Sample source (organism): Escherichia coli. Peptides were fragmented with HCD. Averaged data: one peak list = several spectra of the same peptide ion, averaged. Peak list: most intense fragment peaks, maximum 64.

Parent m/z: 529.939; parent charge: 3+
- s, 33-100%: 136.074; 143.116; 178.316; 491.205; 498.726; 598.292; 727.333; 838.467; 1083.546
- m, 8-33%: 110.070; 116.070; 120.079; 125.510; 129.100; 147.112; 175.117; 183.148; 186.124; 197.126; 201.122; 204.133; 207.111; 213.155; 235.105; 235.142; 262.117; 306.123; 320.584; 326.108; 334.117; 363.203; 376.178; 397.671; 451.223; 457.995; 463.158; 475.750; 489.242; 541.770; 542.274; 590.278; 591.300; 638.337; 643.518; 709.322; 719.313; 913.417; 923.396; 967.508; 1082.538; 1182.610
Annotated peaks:
147.112 → y1 +K
204.133 → y2 +G
376.178 → y4 +GN(deam)
491.205 → y5 +N(deam)
590.278 → y6 +V
719.313 → y7 +E
262.117 → b2 +FN
489.242 → b4 +VQ
129.100 → y1-H2O
186.124 → y2-H2O
1082.538 → y11-NH3
541.770 → y11-NH3 2+
120.079 → F immonium
542.274 → y11-NH3 2+ 13C
1083.546 → y11-NH3 13C
Candidate: FNVQPLGIEVN(deam)GN(deam)GK
Estimated confidence: almost certain
Other candidates: none in contention
Modifications: deamidation on N11 and deamidation on N13
Elemental formula: C70H110N18O24
Calculated monoisotopic mass: 1586.7940 Da
Share of listed intensity explained: 29%
From protein: Glutamate synthase [NADPH] small chain (gltD, P09832)
Taxon: Escherichia coli
Residues the ladder does not order: F1-N2, V3-Q4, P5-I8, G12-N13